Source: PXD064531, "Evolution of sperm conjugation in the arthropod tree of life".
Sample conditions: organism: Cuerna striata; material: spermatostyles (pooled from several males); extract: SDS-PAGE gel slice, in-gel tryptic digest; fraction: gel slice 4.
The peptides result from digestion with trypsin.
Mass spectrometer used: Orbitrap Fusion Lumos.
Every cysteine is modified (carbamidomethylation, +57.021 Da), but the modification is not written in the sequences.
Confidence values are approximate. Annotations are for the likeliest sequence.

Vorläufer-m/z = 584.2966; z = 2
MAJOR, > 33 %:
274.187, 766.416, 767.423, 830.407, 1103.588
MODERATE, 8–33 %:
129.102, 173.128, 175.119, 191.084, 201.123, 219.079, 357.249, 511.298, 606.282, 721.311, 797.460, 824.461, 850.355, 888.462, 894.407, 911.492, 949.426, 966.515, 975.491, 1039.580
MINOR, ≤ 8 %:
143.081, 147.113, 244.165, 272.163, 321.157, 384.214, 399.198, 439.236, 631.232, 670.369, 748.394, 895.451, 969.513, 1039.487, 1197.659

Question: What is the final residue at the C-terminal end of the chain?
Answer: R, arginine.

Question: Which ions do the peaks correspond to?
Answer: [(175.119, "y1"), (274.187, "y2"), (748.394, "y6"), (1039.487, "y9"), (894.407, "b8"), (888.462, "y8-64"), (975.491, "y9-64"), (830.407, "b8-64")]

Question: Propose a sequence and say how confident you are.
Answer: KSGM(ox)M(ox)VIDVR
Confidence: 0.99
Next best: none in contention